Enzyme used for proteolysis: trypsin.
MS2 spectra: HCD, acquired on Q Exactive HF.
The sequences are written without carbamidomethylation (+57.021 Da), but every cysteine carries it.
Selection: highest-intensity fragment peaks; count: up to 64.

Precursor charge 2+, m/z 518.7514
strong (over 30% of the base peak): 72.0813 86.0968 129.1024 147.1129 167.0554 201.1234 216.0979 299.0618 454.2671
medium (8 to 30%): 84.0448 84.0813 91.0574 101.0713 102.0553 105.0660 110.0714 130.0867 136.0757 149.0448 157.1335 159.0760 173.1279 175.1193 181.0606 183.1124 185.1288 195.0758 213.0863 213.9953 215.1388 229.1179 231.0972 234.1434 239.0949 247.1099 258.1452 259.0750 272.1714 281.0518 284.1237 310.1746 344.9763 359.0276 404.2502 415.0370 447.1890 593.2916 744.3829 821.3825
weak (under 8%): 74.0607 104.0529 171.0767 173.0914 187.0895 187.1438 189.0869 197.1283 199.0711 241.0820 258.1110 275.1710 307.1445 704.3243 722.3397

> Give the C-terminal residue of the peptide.
K, that is, lysine.

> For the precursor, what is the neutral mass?
From (m/z − 1.00728) × 2 we get 1035.488 Da.

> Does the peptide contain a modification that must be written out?
No.

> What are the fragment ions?
147.1129 y1 +K | 310.1746 y2 +Y | 593.2916 y5 +PAD | 722.3397 y6 +E | 216.0979 b2 +SQ | 129.1024 y1-H2O | 130.0867 y1-NH3 | 704.3243 y6-H2O | 199.0711 b2-NH3 | 284.1237 int(PAD) | 447.1890 int(PADY) | 72.0813 imm V | 84.0448 imm E-H2O | 84.0813 imm K-NH3 | 101.0713 imm Q | 102.0553 imm E | 136.0757 imm Y

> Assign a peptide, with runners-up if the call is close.
SQVEPADYK [high, 85%]; VEM[Oxidation]EQGLSK [very low, 10%]

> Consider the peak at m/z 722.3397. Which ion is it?
The signal at m/z 722.3397 corresponds to y6, namely the last 6 residues (EPADYK), charge 1+.

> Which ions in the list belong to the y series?
y1, y2, y5 and y6.